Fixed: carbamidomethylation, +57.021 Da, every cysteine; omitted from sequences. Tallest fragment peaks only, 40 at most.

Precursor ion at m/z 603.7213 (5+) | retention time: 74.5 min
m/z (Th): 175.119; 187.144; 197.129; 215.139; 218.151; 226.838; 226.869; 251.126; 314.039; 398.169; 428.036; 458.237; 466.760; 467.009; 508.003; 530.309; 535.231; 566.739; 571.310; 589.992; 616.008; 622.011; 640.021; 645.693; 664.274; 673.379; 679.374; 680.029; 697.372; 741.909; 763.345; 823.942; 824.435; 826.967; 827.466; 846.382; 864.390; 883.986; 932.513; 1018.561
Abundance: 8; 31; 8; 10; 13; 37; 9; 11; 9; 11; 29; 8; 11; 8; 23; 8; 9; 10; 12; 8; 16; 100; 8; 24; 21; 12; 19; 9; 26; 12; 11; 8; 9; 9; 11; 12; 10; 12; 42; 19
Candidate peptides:
- MFQQEVTITAPNGLHTRPAAQFVKEAK with an M+2 precursor (confidence 90%)
Chemical formula: C134H214N38O39S; Theoretical neutral mass: 3011.5651 Da; Explained intensity: 60%; Backbone bonds with an ion: 12 of 26; Species: Escherichia coli; Neutral mass: 3013.570 Da (M+2 peak); Order not shown by the fragments: M1-Q4, G13-L14, T16-E25, A26-K27
What each peak is: {"y2": 218.151, "y12++": 673.379, "y13++": 741.909, "y15++": 826.967, "y16++": 883.986, "y17++": 932.513, "y17+++": 622.011, "y18+++": 645.693, "y19++": 1018.561, "y19+++": 679.374, "b4": 535.231, "b5": 664.274, "b6": 763.345, "b7": 864.390, "b7-H2O": 846.382, "a2": 251.126, "internal-TI-CO": 187.144, "internal-TI-H2O": 197.129, "internal-TI": 215.139, "y15++ isotope": 827.466}

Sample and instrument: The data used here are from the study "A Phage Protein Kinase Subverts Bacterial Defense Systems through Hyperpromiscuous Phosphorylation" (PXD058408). Sample origin: Escherichia coli. The sample: material: cells. Digest: trypsin. Tandem mass spectra were obtained by HCD.